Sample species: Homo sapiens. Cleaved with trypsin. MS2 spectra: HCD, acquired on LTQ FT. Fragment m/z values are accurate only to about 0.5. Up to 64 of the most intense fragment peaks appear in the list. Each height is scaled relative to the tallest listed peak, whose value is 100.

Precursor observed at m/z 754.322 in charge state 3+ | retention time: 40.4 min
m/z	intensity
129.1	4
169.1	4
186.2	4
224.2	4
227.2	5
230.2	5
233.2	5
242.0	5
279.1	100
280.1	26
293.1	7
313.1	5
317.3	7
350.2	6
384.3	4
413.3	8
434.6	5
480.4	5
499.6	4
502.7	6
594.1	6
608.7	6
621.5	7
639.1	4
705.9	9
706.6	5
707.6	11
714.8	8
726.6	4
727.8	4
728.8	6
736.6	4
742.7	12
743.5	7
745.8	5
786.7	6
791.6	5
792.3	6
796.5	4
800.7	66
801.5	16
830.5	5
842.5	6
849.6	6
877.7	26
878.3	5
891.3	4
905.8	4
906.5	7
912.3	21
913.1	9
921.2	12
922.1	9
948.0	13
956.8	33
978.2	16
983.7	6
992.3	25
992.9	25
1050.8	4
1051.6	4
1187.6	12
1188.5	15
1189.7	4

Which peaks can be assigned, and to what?
279.1 is y2 +PY, 350.2 is y3 +A, 891.3 is y17 2+, 1187.6 is b9, 594.1 is b9 2+, 707.6 is b11 2+ +PE, 742.7 is b12 2+ +A, 800.7 is b13 2+ +D, 877.7 is b15 2+ +PG, 956.8 is b17 2+ +SA, 992.3 is b18 2+ +A, 912.3 is b16-NH3 2+ or b16-H2O 2+, 921.2 is b7 or b16 2+

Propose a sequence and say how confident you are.
#1 YC[+57.0215]RPESQEHPEADPGSAAPY (confidence 0.99)

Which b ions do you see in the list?
b9, b11, b12, b13, b15, b17 and b18.

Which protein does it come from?
Signal transducer and activator of transcription 3 (STAT3, P40763), residues 686 to 705.

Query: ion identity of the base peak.
The signal at m/z 279.1 is annotated y2: the last 2 residues (PY), charge 1+.